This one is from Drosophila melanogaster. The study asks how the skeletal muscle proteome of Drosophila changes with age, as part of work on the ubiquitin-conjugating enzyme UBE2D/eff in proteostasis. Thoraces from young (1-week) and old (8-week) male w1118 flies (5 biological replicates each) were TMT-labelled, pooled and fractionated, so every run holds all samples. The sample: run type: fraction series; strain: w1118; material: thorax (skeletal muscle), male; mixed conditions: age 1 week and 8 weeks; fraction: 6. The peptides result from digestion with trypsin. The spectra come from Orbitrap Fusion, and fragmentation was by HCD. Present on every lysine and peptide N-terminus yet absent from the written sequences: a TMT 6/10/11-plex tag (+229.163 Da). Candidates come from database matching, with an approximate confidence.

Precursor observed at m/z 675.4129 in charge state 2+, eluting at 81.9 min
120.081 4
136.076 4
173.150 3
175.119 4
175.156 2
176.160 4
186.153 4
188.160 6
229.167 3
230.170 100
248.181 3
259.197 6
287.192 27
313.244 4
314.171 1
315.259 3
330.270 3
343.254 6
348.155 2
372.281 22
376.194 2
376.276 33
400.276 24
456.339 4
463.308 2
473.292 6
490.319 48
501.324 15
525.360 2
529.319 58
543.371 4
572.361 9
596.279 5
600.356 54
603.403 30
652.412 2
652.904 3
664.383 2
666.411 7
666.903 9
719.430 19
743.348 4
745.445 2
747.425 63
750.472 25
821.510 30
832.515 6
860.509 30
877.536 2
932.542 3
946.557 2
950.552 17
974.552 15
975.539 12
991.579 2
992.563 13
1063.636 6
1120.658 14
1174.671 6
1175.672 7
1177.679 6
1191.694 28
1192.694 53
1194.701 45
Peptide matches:
#1 GLEAFINK (prob. 0.99)
Modified residues: only the fixed ones | Formula: C57[13C]8H106N12[15N]2O16 | Monoisotopic mass: 1348.8120 Da | Error: -0.6 ppm | Matched intensity: 71% | Source protein: Sorting nexin-3 (Snx3, Q9VG51) | Taxon: Drosophila melanogaster | Order not shown by the fragments: none
Assignments:
- imm. F, 120.081
- intact tag, 230.170
- a1, 259.197
- b1, 287.192
- internal-LEA, 314.171
- internal-EAF, 348.155
- a2, 372.281
- y1, 376.276
- b2, 400.276
- y2-NH3, 473.292
- y2, 490.319
- a3, 501.324
- b3, 529.319
- a4, 572.361
- b4, 600.356
- y3, 603.403
- precursor-H2O^2+, 666.411
- precursor-NH3^2+, 666.903
- a5, 719.430
- b5, 747.425
- y4, 750.472
- y5, 821.510
- a6, 832.515
- b6, 860.509
- y6-H2O, 932.542
- a7, 946.557
- y6, 950.552
- b7, 974.552
- y7, 1063.636